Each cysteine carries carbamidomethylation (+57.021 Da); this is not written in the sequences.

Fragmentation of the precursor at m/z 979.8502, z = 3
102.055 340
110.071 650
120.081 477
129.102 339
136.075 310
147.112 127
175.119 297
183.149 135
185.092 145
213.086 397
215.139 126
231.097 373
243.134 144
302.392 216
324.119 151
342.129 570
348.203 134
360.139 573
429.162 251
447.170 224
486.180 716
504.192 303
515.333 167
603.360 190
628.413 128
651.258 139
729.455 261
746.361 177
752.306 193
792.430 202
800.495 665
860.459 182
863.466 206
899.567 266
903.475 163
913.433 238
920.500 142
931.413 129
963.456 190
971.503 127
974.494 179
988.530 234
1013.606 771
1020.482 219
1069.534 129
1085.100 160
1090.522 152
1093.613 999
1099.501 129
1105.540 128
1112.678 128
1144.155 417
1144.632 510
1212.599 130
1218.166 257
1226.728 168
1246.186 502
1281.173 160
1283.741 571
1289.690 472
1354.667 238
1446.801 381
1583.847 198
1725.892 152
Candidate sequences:
1. [Formyl]-TTESGFTPLHIAAHYGNVNVATLLLNR [0.85]
2. something unlisted [0.15]
Modified residues: formylation on the N-terminus
Formula: C131H205N37O40
Calculated mass: 2936.5145 Da
Share of listed intensity explained: 79%
Neutral mass: 2936.529 Da
Residues the ladder does not order: T1-T2, P8-L9, L24-N26
Marked peaks:
102.055: a1
110.071: imm. H
120.081: imm. F
136.075: imm. Y
175.119: y1
213.086: b2-H2O
215.139: TL internal
231.097: b2
342.129: b3-H2O
348.203: PLH internal
360.139: b3
429.162: b4-H2O
447.170: b4
486.180: b5-H2O
504.192: b5
515.333: y4
603.360: PLHIAA internal
628.413: y5
651.258: b6
729.455: y6
746.361: b14 2+
752.306: b7
792.430: y14 2+
800.495: y7
863.466: y16 2+
899.567: y8
913.433: b17 2+
988.530: y18 2+
1013.606: y9
1069.534: b20 2+
1085.100: y20-NH3 2+
1093.613: y20 2+
1099.501: b10
1112.678: y10
1144.155: y21 2+
1212.599: b11
1226.728: y11
1246.186: y23 2+
1281.173: y24-NH3 2+
1283.741: y12
1289.690: y24 2+
1354.667: b13
1446.801: y13
1583.847: y14

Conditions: The study's record names Mus musculus and Rattus norvegicus. Recorded for this sample: material: brain membrane fraction; treatment: none (input membranes); method: Q Exactive HF-X, HCD top25. Proteolysis was carried out with trypsin. Fragment ions were generated by HCD.